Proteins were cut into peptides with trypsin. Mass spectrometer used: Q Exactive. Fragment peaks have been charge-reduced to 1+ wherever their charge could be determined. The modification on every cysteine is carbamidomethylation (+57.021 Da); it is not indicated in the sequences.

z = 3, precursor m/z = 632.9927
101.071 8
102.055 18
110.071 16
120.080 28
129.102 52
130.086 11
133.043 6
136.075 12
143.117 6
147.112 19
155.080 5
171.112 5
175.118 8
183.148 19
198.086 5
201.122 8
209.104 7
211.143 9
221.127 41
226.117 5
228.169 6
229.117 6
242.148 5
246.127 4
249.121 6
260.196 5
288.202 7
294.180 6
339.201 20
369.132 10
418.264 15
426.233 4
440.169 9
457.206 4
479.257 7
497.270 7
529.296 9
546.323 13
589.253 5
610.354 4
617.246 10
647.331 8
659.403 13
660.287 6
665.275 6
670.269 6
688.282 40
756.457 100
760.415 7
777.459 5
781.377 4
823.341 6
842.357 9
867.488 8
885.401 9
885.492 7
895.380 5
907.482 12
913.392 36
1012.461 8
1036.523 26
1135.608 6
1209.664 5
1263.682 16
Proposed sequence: TFCAHAPGAVEPLQSALK (firm)
Mods: only the fixed ones
Formula: C84H133N23O25S
Calculated mass: 1895.9564 Da
Bond coverage: 12 of 17
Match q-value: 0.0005
Observed mass: 1895.956 Da
Order taken from the database: T1-F2, C3-H5, P7-G8, S15-A16
What each peak is: 101.071 -> imm. Q | 102.055 -> imm. E | 110.071 -> imm. H | 120.080 -> imm. F | 129.102 -> y1-H2O+ | 130.086 -> y1-NH3+ | 133.043 -> imm. C(cam) | 143.117 -> internal-AV-CO | 147.112 -> y1+ | 155.080 -> internal-PG | 171.112 -> internal-AV | 183.148 -> internal-PL-CO | 201.122 -> y4-NH3++ | 209.104 -> internal-AH | 211.143 -> internal-PL | 221.127 -> a2+ | 226.117 -> internal-APG | 229.117 -> internal-VE | 242.148 -> internal-LQ | 249.121 -> b2+ | 260.196 -> y2+ | 339.201 -> internal-PLQ | 369.132 -> internal-CAH | 418.264 -> y4+ | 426.233 -> internal-PLQS | 440.169 -> internal-CAHA | 457.206 -> b9++ | 497.270 -> internal-PLQSA | 529.296 -> y5-NH3+ | 546.323 -> y5+ | 589.253 -> a5+ | 610.354 -> internal-PLQSAL | 617.246 -> b5+ | 659.403 -> y6+ | 660.287 -> a6+ | 670.269 -> b6-H2O+ | 688.282 -> b6+ | 756.457 -> y7+ | 842.357 -> b8+ | 867.488 -> y8-H2O+ | 885.401 -> a9+ | 885.492 -> y8+ | 895.380 -> b9-H2O+ | 913.392 -> b9+ | 1012.461 -> b10+ | 1209.664 -> y12+ | 1263.682 -> y13-NH3+